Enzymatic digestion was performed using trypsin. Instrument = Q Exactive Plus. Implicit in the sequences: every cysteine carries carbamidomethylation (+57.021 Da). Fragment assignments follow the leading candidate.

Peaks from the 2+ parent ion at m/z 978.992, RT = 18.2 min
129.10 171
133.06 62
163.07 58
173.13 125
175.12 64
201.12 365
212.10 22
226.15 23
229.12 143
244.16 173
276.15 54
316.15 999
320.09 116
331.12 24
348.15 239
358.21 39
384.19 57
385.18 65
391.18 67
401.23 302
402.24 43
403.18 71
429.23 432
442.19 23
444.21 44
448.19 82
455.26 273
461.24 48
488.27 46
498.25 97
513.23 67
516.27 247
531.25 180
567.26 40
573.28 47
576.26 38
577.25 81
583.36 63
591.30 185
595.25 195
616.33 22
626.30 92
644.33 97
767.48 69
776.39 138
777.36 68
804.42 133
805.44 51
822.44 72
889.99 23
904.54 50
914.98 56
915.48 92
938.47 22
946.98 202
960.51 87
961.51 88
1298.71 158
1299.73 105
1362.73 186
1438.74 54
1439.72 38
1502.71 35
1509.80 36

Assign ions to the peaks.
244.16 y2, 358.21 y3, 455.26 y4, 583.36 y5, 767.48 y7, 904.54 y8, 1362.73 y12, 1509.80 y13, 320.09 b3, 448.19 b4, 595.25 b5, 1502.71 b13, 129.10 y1-H2O, 226.15 y2-H2O, 384.19 b4-CH4SO, 531.25 b5-CH4SO, 577.25 b5-H2O, 567.26 a5

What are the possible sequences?
DGM[+15.9949]KFPDM[+15.9949]VHALKPNPK
Estimated probability: 0.99
Could also be: nothing close

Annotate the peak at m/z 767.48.
m/z 767.48 is identified as y7, representing the last 7 residues (ALKPNPK), charge 1+.

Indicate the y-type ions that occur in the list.
y2, y3, y4, y5, y7, y8, y12 and y13.

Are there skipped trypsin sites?
1 (after K4).